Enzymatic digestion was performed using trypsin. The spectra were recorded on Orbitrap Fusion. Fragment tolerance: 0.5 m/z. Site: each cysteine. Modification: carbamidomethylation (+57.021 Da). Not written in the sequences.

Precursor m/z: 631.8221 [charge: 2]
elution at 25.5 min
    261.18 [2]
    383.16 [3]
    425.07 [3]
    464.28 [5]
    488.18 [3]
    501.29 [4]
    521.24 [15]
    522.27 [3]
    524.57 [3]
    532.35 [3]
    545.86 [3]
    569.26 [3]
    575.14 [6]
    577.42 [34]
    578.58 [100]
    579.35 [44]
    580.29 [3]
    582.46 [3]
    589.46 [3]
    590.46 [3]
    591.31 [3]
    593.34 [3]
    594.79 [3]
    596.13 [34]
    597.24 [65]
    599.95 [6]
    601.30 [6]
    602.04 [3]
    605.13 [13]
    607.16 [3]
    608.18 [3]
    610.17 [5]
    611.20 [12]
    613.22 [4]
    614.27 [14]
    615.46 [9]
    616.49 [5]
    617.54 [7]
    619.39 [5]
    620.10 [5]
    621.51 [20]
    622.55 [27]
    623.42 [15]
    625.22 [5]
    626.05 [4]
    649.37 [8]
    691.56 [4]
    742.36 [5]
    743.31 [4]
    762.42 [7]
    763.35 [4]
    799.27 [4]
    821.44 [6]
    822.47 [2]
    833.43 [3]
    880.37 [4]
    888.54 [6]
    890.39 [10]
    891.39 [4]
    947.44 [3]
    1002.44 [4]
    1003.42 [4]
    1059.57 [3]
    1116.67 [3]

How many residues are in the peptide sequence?
12 residues in total.

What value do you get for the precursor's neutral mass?
With 1.00728 as the proton mass, (m/z − 1.00728) × 2 = 1261.630 Da.

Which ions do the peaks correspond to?
464.28 y4 | 521.24 y5 | 649.37 y6 | 762.42 y7 | 890.39 y8 | 501.29 b5 | 614.27 b6 | 742.36 b7 | 1059.57 b10 | 1116.67 b11 | 597.24 b6-NH3 | 622.55 parent-H2O 2+ | 522.27 y5 iso1 | 763.35 y7 iso1 | 891.39 y8 iso1

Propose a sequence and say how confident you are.
GDTVQLQGPYGK
Confidence in the match: 99%